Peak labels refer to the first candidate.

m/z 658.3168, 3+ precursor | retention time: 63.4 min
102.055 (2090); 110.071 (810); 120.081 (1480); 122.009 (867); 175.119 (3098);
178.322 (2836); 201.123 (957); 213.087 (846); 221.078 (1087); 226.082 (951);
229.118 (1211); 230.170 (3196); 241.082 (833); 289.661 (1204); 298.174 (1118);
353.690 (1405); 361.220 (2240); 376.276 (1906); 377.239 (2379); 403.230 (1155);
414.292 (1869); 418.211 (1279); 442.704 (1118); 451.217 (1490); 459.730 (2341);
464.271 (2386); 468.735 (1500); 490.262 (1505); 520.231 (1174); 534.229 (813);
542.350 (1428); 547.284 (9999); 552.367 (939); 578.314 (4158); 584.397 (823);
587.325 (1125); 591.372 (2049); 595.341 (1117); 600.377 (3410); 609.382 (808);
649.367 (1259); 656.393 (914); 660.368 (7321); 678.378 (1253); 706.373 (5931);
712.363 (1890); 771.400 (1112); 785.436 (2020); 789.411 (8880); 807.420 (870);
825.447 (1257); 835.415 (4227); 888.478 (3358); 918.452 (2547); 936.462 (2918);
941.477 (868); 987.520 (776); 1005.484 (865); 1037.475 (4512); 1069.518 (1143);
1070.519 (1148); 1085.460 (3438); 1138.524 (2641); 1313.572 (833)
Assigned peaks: 547.284 -> y5, 789.411 -> y7, 660.368 -> y6, 706.373 -> b4, 1037.475 -> y9, 835.415 -> b5, 578.314 -> b3, 1085.460 -> b7, 888.478 -> y8, 230.170 -> tag ion, 175.119 -> y1, 936.462 -> b6, 1138.524 -> y10, 918.452 -> b6-H2O, 464.271 -> b2, 377.239 -> b1, 361.220 -> y3, 102.055 -> immonium E, 490.262 -> y4, 120.081 -> immonium F, 678.378 -> a4, 229.118 -> int. VE, 771.400 -> y7-H2O, 201.123 -> int. VE-CO, 807.420 -> a5, 1313.572 -> b9
Top candidate: (tmt)-FSNQETC(mmts)VEIGESVR (confidence 99%)
Monoisotopic mass: 1971.9233 Da | Error: +2.7 ppm | Explained intensity: 63% | Backbone bonds with an ion: 13 of 14 | Measured neutral mass: 1971.929 Da

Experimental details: Sample source (organism): Mus musculus. Proteins were cut into peptides with trypsin. Instrument used: Orbitrap Fusion Lumos.